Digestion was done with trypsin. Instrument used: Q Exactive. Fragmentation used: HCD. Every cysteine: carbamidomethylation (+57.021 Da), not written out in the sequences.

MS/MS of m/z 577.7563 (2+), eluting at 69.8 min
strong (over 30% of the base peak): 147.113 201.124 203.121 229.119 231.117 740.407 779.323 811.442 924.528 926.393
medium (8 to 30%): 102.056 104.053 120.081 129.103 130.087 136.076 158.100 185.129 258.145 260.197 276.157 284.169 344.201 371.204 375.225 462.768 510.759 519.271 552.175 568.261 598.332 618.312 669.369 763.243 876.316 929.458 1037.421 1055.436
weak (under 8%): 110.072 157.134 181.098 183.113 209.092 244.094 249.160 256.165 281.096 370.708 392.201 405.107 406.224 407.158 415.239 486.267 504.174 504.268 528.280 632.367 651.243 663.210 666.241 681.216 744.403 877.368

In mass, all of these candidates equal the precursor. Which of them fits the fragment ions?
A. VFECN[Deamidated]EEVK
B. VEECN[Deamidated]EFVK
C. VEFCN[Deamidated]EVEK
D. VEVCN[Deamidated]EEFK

Which one? C, VEFCN[Deamidated]EVEK. The b and y ions that match come to 6 for A, 4 for B, 9 for C and 4 for D.

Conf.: near certain, 98%
What each peak is: 147.113 y1, 276.157 y2, 375.225 y3, 504.268 y4, 779.323 y6, 926.393 y7, 1055.436 y8, 229.119 b2, 651.243 b5, 129.103 y1-H2O, 130.087 y1-NH3, 258.145 y2-H2O, 1037.421 y8-H2O, 201.124 a2, 405.107 int(CN[Deamidated]E), 504.174 int(CN[Deamidated]EV), 552.175 int(EFCN[Deamidated]), 102.056 immonium E, 120.081 immonium F